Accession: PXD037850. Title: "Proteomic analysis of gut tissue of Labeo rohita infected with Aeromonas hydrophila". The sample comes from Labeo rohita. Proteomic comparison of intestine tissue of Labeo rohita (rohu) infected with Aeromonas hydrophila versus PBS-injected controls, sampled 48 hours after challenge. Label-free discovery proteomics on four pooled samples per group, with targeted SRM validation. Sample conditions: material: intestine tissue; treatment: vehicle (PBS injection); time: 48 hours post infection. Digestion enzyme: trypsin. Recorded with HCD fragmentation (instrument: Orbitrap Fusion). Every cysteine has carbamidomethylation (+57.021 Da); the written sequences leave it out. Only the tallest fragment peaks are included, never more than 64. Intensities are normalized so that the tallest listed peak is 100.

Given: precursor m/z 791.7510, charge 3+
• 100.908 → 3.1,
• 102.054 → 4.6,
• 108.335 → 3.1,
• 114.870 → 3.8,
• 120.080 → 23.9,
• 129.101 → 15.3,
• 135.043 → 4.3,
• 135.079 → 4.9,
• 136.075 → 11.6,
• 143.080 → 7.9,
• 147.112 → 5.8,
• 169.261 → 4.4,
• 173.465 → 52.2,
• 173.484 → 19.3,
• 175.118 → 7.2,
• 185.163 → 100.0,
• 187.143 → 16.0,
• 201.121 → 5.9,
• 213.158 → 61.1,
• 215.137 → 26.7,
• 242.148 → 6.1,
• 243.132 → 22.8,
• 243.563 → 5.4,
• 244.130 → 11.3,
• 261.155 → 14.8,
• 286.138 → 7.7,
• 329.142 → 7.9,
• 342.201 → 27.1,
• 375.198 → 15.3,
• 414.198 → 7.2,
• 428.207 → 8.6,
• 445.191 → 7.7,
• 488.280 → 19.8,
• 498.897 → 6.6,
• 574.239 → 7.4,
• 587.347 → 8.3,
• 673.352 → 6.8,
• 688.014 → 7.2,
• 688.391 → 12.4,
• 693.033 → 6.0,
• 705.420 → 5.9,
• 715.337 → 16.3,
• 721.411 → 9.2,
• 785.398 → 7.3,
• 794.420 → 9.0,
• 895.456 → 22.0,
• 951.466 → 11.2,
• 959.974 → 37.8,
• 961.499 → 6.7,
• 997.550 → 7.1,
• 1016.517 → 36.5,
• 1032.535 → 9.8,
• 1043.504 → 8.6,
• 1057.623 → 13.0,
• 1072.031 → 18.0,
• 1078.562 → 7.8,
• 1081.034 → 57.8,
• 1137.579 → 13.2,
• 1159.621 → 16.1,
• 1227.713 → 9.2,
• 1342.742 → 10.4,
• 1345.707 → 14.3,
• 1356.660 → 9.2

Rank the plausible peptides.
VLELESDLESVKDDLTVLNNK
Reliability: firm

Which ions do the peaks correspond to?
immonium E (102.054) | y1-H2O (129.101) | y1 (147.112) | a2 (185.163) | internal LT-CO (187.143) | internal TV (201.121) | b2 (213.158) | internal LT (215.137) | internal LE (243.132) | y2-NH3 (244.130) | y2 (261.155) | b3 (342.201) | y3 (375.198) | internal LESD (445.191) | y4 (488.280) | y5 (587.347) | y6 (688.391) | y14^2 (794.420) | y16^2 (895.456) | y17-NH3^2 (951.466) | y17^2 (959.974) | y18^2 (1016.517) | y19-H2O^2 (1072.031) | y19^2 (1081.034) | y20^2 (1137.579) | y10 (1159.621) | y12 (1345.707)

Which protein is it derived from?
Laminin subunit alpha-3 (H4Q32_000434, A0ABQ8LKR2), residues 222 to 242; number of other genes with the same peptide: 2.

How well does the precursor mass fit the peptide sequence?
The calculated m/z comes out at 791.7514, for an error of -0.5 ppm.